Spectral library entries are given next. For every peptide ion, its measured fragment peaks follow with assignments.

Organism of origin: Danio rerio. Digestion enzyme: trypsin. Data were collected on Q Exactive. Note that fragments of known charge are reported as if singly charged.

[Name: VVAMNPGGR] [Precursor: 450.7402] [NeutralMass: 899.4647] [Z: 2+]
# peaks
101.0713 (16)
104.0529 (16) [immonium M]
110.0714 (45)
120.0804 (54)
127.0867 (40) [internal PG-28]
129.1022 (70)
130.0862 (38)
133.0428 (20)
136.0753 (81)
143.1181 (23) [internal VA-28]
147.1125 (61)
155.0808 (19) [internal PG]
171.1128 (22) [internal VA]
171.1490 (742) [a2]
175.0892 (49) [internal AM-28]
175.1188 (51) [y1]
197.1286 (24)
198.0871 (13)
199.1440 (333) [b2]
203.0850 (23) [internal AM]
212.1037 (16) [internal NP]
233.0925 (16)
246.0914 (23) [internal MN]
262.1387 (50)
270.1807 (77) [b3]
296.1063 (75)
331.1757 (19)
332.1931 (20)
337.1607 (22)
368.1982 (10)
369.1873 (114) [y4-17]
377.1690 (15)
386.2141 (213) [y4]
483.2295 (33) [y5-17]
500.2568 (148) [y5]
575.3019 (43)
631.2966 (180) [y6]
685.3055 (23) [y7-17]
702.3333 (1000) [y7]
801.4029 (100) [y8]
END
How sure: secure

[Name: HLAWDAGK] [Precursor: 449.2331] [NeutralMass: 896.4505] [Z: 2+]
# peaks
101.0712 (110) [internal AG-28]
102.0552 (57)
110.0715 (1000) [immonium H]
113.0715 (43)
120.0811 (271)
129.0659 (212) [internal AG]
129.1022 (527) [y1-18]
130.0652 (206)
130.0863 (285) [y1-17]
132.0807 (129)
136.0756 (583)
138.0656 (49)
141.0652 (37)
143.1174 (68)
147.1126 (620) [y1]
157.0969 (45)
157.1326 (39)
159.0766 (51)
159.0918 (117) [immonium W]
173.1283 (38)
175.1192 (72)
178.1333 (68)
183.1126 (46)
183.1488 (86)
185.0927 (47)
186.1232 (65) [y2-18]
187.0863 (130) [y4-17^2]
187.1066 (77) [y2-17]
197.1288 (63)
201.1230 (65)
204.1338 (177) [y2]
207.1129 (35)
211.1443 (41)
213.0323 (314)
218.1495 (36)
223.1551 (528) [a2]
226.1185 (73)
230.1129 (68)
234.1454 (35)
235.1294 (222)
240.1347 (60)
249.1593 (35)
251.1501 (424) [b2]
260.1397 (232)
275.1716 (296) [y3]
299.1388 (212)
301.1499 (103)
304.1766 (39) [b3-18]
310.1760 (129)
322.1874 (50) [b3]
357.2494 (171)
361.0257 (148)
363.0247 (134)
372.2227 (92)
373.1500 (55) [internal AWD]
381.2130 (72)
390.1970 (101) [y4]
414.2128 (70)
610.3202 (308)
623.2950 (110) [b5]
647.3096 (264) [y6]
669.3950 (112)
670.3868 (48)
760.3974 (201) [y7]
END
How sure: secure

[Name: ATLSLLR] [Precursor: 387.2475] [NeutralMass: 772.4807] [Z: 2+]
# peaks
100.0761 (148)
101.0714 (144)
102.0552 (40)
102.0918 (34)
102.1281 (285)
110.0605 (36)
110.0715 (76)
120.0809 (331)
123.1169 (146)
127.0867 (54)
129.0659 (64)
129.1021 (159)
130.0653 (35)
130.0863 (108)
136.0756 (115)
143.0939 (101)
143.1182 (27)
145.0971 (254) [a2]
147.1127 (137)
148.0631 (50)
149.0450 (39)
149.0709 (165)
155.0816 (31) [b2-18]
158.0836 (37)
159.0919 (75)
163.0502 (31)
165.0658 (28)
167.0556 (97)
172.1330 (151)
173.0917 (139) [b2]
174.1123 (51)
175.0872 (30)
175.1188 (196) [y1]
179.1230 (27)
185.0268 (42)
186.0584 (39)
187.1438 (163)
188.0705 (71)
197.1292 (64)
199.1796 (41)
201.1235 (47)
202.0529 (71)
202.1078 (57)
216.1233 (50)
227.0405 (35)
267.0289 (490)
268.1644 (32) [b3-18]
271.1761 (59) [y2-17]
284.0556 (1000)
288.2031 (51) [y2]
299.0606 (102)
301.0594 (44)
310.1753 (93)
322.1537 (35)
334.1560 (50)
337.1796 (29)
355.0696 (74)
363.9881 (54)
401.2875 (88) [y3]
488.3187 (602) [y4]
496.2537 (59)
601.4017 (560) [y5]
702.4510 (40) [y6]
756.3563 (85)
END
How sure: secure